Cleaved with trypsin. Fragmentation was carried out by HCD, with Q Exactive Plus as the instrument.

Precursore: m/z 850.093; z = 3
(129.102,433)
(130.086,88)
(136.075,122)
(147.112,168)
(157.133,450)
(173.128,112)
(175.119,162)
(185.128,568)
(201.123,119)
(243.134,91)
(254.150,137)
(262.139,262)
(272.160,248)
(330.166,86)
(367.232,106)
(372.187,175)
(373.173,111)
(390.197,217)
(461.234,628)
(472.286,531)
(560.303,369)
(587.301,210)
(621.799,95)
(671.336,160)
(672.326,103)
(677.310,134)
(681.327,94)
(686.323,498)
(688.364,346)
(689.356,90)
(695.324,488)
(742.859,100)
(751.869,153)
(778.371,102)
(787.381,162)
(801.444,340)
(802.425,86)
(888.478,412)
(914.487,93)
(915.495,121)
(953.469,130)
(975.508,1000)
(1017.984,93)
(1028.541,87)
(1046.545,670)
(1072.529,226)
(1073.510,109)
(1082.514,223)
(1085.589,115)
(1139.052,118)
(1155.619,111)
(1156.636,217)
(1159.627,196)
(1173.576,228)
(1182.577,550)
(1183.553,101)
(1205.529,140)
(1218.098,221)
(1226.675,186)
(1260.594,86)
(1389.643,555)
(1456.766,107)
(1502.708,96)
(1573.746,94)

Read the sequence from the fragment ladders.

From precursor m/z 850.093 and charge 3+, the neutral mass comes to 2547.257 Da.

Series: y; read from: C-terminus; start: water plus a proton (19.018):
y1 147.112: +128.094 = K
y2 262.139: +115.027 = D
y3 390.197: +128.058 = Q
y4 461.234: +71.037 = A
y5 560.303: +99.069 = V
y6 688.364: +128.061 = Q
y7 801.444: +113.080 = L/I
y8 888.478: +87.034 = S
y9 975.508: +87.030 = S
y10 1046.545: +71.037 = A
y11 1159.627: +113.082 = L/I
The gap from the last y ion to the whole peptide (MH+) is 1388.64, which corresponds to an unresolved gap

b ladder, starting at 1.007 for a proton, read from the N-terminus:
b2 185.128: +184.121 = a gap (could be A + L/I, in either order)
b3 272.160: +87.032 = S
b 1072.529: +800.369 = an unresolved gap
b 1173.576: +101.047 = T
b 1260.594: +87.018 = S
b 1389.643: +129.049 = E
b 1502.708: +113.065 = L/I
b 1573.746: +71.038 = A

So far the sequence reads [gap 184.121]S[gap 800.369]TSELASSLQVAQDK, with masses in place of the unread parts. I and L are not distinguished.

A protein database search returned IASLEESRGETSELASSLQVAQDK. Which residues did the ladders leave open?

- IA: calculated 184.121, observed 184.121
- LEESRGE: calculated 800.366, observed 800.369
Its calculated mass is 2547.266 Da, and the precursor gives 2547.257.

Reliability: 0.99
What each peak is:
y1-H2O: 129.102
y1-NH3: 130.086
y1: 147.112
a2: 157.133
SL-CO internal: 173.128
b2: 185.128
SL internal: 201.123
LE internal: 243.134
b3-H2O: 254.150
y2: 262.139
b3: 272.160
SLE internal: 330.166
b4-H2O: 367.232
y3-H2O: 372.187
y3-NH3: 373.173
y3: 390.197
y4: 461.234
y5: 560.303
b12-H2O(2+): 621.799
y6-NH3: 671.336
b13-H2O(2+): 686.323
y6: 688.364
b13(2+): 695.324
b14-H2O(2+): 742.859
b14(2+): 751.869
b15-H2O(2+): 778.371
b15(2+): 787.381
y7: 801.444
y8: 888.478
y18(2+): 953.469
y9: 975.508
y19(2+): 1017.984
y10-H2O: 1028.541
y10: 1046.545
b10: 1072.529
y20-H2O(2+): 1073.510
y20(2+): 1082.514
y21(2+): 1139.052
y11: 1159.627
b11: 1173.576
y22(2+): 1182.577
y23(2+): 1218.098
b12: 1260.594
b13: 1389.643
b14: 1502.708
b15: 1573.746